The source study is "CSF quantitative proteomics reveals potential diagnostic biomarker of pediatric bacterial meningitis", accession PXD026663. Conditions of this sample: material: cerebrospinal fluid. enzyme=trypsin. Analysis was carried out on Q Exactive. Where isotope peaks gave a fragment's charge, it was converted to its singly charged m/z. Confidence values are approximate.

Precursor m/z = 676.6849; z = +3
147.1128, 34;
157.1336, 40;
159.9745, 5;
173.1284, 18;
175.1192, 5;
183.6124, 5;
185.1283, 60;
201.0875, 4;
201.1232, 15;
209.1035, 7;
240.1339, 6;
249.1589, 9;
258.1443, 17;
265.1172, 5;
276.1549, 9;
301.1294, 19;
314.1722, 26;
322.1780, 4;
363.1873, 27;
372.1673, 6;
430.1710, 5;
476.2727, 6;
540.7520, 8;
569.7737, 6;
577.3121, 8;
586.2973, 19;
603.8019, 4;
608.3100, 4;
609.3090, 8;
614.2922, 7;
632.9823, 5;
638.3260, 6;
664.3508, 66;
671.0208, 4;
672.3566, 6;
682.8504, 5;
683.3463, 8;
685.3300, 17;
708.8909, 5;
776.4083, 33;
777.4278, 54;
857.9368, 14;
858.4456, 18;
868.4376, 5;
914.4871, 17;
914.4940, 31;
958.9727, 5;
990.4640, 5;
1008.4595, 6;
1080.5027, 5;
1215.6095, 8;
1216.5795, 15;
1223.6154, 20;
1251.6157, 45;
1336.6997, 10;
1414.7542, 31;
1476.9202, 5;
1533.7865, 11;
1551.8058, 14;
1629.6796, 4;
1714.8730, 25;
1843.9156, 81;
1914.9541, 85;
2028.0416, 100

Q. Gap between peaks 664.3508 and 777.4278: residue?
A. Observed 113.0770, residue mass 113.0841, matched to leucine or isoleucine (L/I).

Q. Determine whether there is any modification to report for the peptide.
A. Modifications to report: none.

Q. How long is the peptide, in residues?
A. Its length is 18 residues.

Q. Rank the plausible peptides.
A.
* LAEYHAKATEHLSTLSEK | 99%

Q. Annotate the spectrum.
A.
147.1128 y1
157.1336 a2
173.1284 internal LS-28
185.1283 b2
201.0875 internal AE
201.1232 internal LS
209.1035 internal HA
258.1443 y2-18
276.1549 y2
301.1294 internal YH
314.1722 b3
363.1873 y3
372.1673 internal YHA
430.1710 internal EYH
476.2727 y4
577.3121 y5
586.2973 a5
608.3100 y11^2
614.2922 b5
664.3508 y6
672.3566 y12^2
682.8504 b12^2
683.3463 b12^2 isotope
685.3300 b6
776.4083 y14^2
777.4278 y7
857.9368 y15^2
858.4456 y15^2 isotope
868.4376 b16-17^2
914.4940 y8
1215.6095 y11
1223.6154 a11
1251.6157 b11
1414.7542 y13
1533.7865 y14-18
1551.8058 y14
1714.8730 y15
1843.9156 y16
1914.9541 y17
2028.0416 precursor

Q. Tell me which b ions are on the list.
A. b2, b3, b5, b6, b11 and b12.

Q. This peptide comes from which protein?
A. Apolipoprotein A-I (APOA1, P02647), residues 213 to 230.

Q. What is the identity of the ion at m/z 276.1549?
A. The annotation at m/z 276.1549 is y2, which stands for the last 2 residues (EK), charge 1+.